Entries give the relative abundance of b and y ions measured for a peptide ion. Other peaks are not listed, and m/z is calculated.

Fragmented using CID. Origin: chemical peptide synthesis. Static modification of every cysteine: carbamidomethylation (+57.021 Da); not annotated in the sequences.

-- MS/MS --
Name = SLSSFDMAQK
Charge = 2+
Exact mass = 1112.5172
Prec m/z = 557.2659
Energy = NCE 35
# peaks
201.12 = 22 = b2
275.17 = 4 = y2
288.16 = 8 = b3
346.21 = 6 = y3
375.19 = 2 = b4
457.21 = 21 = y8^2+
477.25 = 7 = y4
513.75 = 4 = y9^2+
522.26 = 5 = b5
592.28 = 19 = y5
637.28 = 4 = b6
739.34 = 19 = y6
768.32 = 2 = b7
826.38 = 20 = y7
839.36 = 2 = b8
913.41 = 100 = y8
967.42 = 13 = b9

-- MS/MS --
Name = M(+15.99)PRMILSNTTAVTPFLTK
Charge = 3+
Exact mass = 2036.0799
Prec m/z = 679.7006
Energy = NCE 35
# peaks
248.16 = 2 = y2
361.24 = 2 = y3
379.71 = 4 = b6^2+
403.24 = 2 = y7^2+
423.22 = 2 = b7^2+
480.24 = 8 = b8^2+
489.29 = 6 = y9^2+
508.31 = 6 = y4
530.77 = 45 = b9^2+
532.24 = 4 = b4
539.81 = 4 = y10^2+
581.29 = 18 = b10^2+
596.83 = 4 = y11^2+
605.37 = 37 = y5
616.81 = 71 = b11^2+
640.35 = 6 = y12^2+
645.32 = 10 = b5
666.34 = 43 = b12^2+
706.41 = 75 = y6
716.87 = 10 = b13^2+
758.41 = 16 = b6
805.48 = 100 = y7
818.95 = 2 = y15^2+
838.93 = 4 = b15^2+
845.44 = 10 = b7
876.52 = 80 = y8
895.47 = 10 = b16^2+
897.00 = 6 = y16^2+
945.99 = 4 = b17^2+
959.48 = 14 = b8
977.57 = 41 = y9
1060.53 = 8 = b9
1078.61 = 6 = y10

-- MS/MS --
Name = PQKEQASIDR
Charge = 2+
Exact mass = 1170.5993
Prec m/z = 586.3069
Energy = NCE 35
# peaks
175.12 = 7 = y1
226.12 = 34 = b2
290.15 = 7 = y2
354.21 = 12 = b3
403.23 = 5 = y3
473.75 = 52 = y8^2+
483.26 = 27 = b4
490.26 = 23 = y4
499.25 = 5 = b9^2+
537.78 = 20 = y9^2+
561.30 = 29 = y5
611.31 = 7 = b5
682.35 = 9 = b6
689.36 = 39 = y6
769.38 = 7 = b7
818.40 = 79 = y7
882.47 = 5 = b8
946.50 = 100 = y8
997.49 = 38 = b9
1074.55 = 2 = y9

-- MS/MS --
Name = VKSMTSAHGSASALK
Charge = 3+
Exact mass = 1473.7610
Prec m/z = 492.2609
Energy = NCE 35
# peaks
228.17 = 6 = b2
315.20 = 1 = b3
385.71 = 4 = y8^2+
421.71 = 5 = b8^2+
464.75 = 2 = y10^2+
515.27 = 5 = y11^2+
572.77 = 1 = b12^2+
576.34 = 2 = y6
580.79 = 9 = y12^2+
608.29 = 3 = b13^2+
624.31 = 100 = y13^2+
633.36 = 6 = y7
634.32 = 2 = b6
664.84 = 4 = b14^2+
688.35 = 6 = y14^2+
770.42 = 2 = y8

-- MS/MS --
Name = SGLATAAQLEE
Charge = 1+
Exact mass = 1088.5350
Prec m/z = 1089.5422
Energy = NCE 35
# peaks
329.18 = 1 = b4
430.23 = 2 = b5
501.27 = 4 = b6
518.25 = 8 = y4
572.30 = 10 = b7
589.28 = 12 = y5
660.32 = 8 = y6
700.36 = 38 = b8
761.37 = 14 = y7
813.45 = 100 = b9
832.40 = 5 = y8
942.49 = 93 = b10
945.49 = 3 = y9

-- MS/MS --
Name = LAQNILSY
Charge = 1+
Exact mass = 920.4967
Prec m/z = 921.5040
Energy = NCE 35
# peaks
313.19 = 5 = b3
382.20 = 5 = y3
427.23 = 17 = b4
495.28 = 16 = y4
540.31 = 79 = b5
609.32 = 45 = y5
653.40 = 100 = b6
737.38 = 12 = y6
740.43 = 77 = b7

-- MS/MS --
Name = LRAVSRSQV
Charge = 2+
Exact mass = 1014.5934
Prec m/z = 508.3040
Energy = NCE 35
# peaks
246.14 = 5 = y2
270.19 = 20 = b2
333.18 = 8 = y3
341.23 = 8 = b3
342.22 = 43 = b6^2+
373.71 = 8 = y7^2+
385.74 = 35 = b7^2+
440.30 = 32 = b4
449.76 = 100 = b8^2+
451.76 = 38 = y8^2+
527.33 = 15 = b5
576.31 = 22 = y5
675.38 = 15 = y6
683.43 = 8 = b6
746.42 = 92 = y7
770.46 = 10 = b7
898.52 = 2 = b8

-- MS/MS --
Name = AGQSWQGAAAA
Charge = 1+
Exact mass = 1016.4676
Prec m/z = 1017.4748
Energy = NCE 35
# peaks
488.25 = 5 = y6
530.24 = 2 = b5
658.29 = 9 = b6
674.33 = 5 = y7
715.32 = 5 = b7
786.35 = 22 = b8
857.39 = 53 = b9
889.42 = 4 = y9
928.43 = 100 = b10
946.44 = 5 = y10

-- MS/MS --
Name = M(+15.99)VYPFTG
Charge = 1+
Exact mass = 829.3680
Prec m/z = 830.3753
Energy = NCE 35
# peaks
247.11 = 3 = b2
324.16 = 2 = y3
410.17 = 33 = b3
421.21 = 100 = y4
507.23 = 2 = b4
584.27 = 45 = y5
654.30 = 26 = b5
683.34 = 4 = y6
755.34 = 48 = b6

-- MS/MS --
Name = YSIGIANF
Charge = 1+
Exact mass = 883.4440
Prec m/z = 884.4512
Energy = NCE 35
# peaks
351.17 = 2 = y3
421.21 = 2 = b4
464.25 = 9 = y4
521.27 = 13 = y5
534.29 = 11 = b5
605.33 = 15 = b6
634.36 = 27 = y6
719.37 = 100 = b7
721.39 = 3 = y7

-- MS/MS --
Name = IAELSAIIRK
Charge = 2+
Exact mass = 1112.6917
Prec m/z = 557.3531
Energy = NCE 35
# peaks
185.13 = 22 = b2
303.21 = 12 = y2
314.17 = 42 = b3
344.23 = 2 = y6^2+
400.77 = 22 = y7^2+
416.30 = 26 = y3
427.26 = 13 = b4
465.29 = 74 = y8^2+
484.30 = 8 = b9^2+
500.81 = 72 = y9^2+
514.29 = 7 = b5
529.38 = 48 = y4
585.32 = 12 = b6
600.42 = 42 = y5
687.45 = 100 = y6
698.41 = 7 = b7
800.54 = 52 = y7
811.49 = 2 = b8
929.58 = 36 = y8
967.59 = 19 = b9
1000.61 = 7 = y9

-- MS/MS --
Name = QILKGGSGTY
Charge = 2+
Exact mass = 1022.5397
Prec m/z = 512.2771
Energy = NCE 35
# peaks
182.08 = 55 = y1
242.15 = 39 = b2
283.13 = 13 = y2
340.15 = 10 = y3
355.23 = 6 = b3
391.71 = 26 = y8^2+
421.74 = 19 = b9^2+
427.18 = 6 = y4
483.33 = 3 = b4
484.20 = 10 = y5
541.23 = 100 = y6
669.32 = 74 = y7
782.40 = 87 = y8
842.47 = 16 = b9

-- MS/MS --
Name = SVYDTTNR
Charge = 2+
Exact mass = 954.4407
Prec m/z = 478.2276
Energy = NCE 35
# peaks
175.12 = 3 = y1
187.11 = 27 = b2
289.16 = 2 = y2
350.17 = 9 = b3
385.18 = 31 = y6^2+
390.21 = 6 = y3
434.71 = 2 = y7^2+
465.20 = 5 = b4
491.26 = 8 = y4
566.25 = 3 = b5
606.28 = 18 = y5
667.29 = 1 = b6
769.35 = 100 = y6
781.34 = 2 = b7